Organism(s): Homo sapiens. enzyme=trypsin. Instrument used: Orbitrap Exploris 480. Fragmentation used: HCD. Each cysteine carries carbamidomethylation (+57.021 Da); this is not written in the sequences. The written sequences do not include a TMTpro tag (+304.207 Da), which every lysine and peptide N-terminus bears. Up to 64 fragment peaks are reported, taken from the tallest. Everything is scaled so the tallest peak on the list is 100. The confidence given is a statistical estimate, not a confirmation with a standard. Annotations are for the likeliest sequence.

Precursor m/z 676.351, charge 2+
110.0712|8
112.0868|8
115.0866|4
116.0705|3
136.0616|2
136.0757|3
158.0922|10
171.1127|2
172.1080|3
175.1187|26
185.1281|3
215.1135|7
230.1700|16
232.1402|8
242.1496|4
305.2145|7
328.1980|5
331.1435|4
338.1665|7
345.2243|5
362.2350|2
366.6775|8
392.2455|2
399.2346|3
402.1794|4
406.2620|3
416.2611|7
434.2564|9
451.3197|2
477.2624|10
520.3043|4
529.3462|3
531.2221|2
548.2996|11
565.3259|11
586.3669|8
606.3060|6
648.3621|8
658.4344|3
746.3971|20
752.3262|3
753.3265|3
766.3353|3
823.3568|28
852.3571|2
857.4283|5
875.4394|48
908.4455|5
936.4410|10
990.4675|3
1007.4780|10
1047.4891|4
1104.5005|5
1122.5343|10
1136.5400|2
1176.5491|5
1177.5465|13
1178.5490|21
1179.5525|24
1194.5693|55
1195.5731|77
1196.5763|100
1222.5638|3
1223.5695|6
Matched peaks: y1 (175.1187), y2 (232.1402), y3 (345.2243), y4 (416.2611), y5 (529.3462), y6 (586.3669), y7 (746.3971), y8 (875.4394), y9 (990.4675), b1 (362.2350), b2 (477.2624), b3 (606.3060), b4 (766.3353), b5 (823.3568), b6 (936.4410), b7 (1007.4780), y1-NH3 (158.0922), y2-NH3 (215.1135), y3-NH3 (328.1980), y4-NH3 (399.2346), y8-H2O (857.4283), a6 (908.4455), GLA internal (242.1496), CGL internal (331.1435), CGLA internal (402.1794), immonium R-NH3 (112.0868), cleaved tag (305.2145)
Sequences that fit:
- GDECGLALGR | confident
PTMs: only the fixed ones; Molecular formula: C49[13C]7H95N15[15N]2O19S; Share of listed intensity explained: 37%; Bonds covered: 9 of 9; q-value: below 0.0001; Neutral mass: 1350.687 Da; Residues the ladder does not order: none